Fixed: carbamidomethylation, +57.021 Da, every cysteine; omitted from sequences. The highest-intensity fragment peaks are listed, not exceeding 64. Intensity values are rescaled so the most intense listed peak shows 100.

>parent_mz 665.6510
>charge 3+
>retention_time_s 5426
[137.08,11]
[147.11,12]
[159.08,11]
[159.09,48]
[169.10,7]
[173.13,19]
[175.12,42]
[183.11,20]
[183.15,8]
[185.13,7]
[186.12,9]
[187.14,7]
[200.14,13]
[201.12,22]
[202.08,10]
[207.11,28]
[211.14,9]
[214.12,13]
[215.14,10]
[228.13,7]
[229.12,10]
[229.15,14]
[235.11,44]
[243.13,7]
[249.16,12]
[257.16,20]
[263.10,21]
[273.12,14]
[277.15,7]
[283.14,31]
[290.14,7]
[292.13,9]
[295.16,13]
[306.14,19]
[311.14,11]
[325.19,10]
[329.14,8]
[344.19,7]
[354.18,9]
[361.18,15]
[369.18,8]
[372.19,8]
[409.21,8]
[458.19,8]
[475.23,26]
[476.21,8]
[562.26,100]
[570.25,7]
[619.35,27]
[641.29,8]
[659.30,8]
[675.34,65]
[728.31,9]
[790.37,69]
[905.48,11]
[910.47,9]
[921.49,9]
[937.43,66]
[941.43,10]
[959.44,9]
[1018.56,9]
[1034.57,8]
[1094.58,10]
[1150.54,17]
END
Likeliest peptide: GTGGVDTASVGGVFDISNADR, almost certain, 99%
Chemical formula: C82H131N25O33
Calculated monoisotopic mass: 1993.9341 Da
Precursor mass error: -1.5 ppm
Matched intensity: 60%
Cleavages seen: 14 of 20
Peak labels: y1 +R (175.12); y2 +D (290.14); y3 +A (361.18); y4 +N (475.23); y5 +S (562.26); y6 +I (675.34); y7 +D (790.37); y8 +F (937.43); y11 +GGV (1150.54); b2 +GT (159.08); b4 +GG (273.12); b5 +V (372.19); b8 +DTA (659.30); b12 (959.44); b5-H2O (354.18); b7-H2O (570.25); b8-H2O (641.29); b9-H2O (728.31); b12-H2O (941.43); a5 (344.19); int(IS-CO) (173.13); int(IS-H2O) (183.11); int(IS) (201.12); int(SN) (202.08); int(GGV) (214.12); int(DI) (229.12); int(FD-CO) (235.11); int(FD) (263.10); int(GGVD) (329.14)

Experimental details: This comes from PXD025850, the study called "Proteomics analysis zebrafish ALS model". In terms of species, the sample is from Danio rerio. Experimental condition: material: whole larvae; time: 6 days post fertilization. Enzyme: trypsin. The data come from Q Exactive.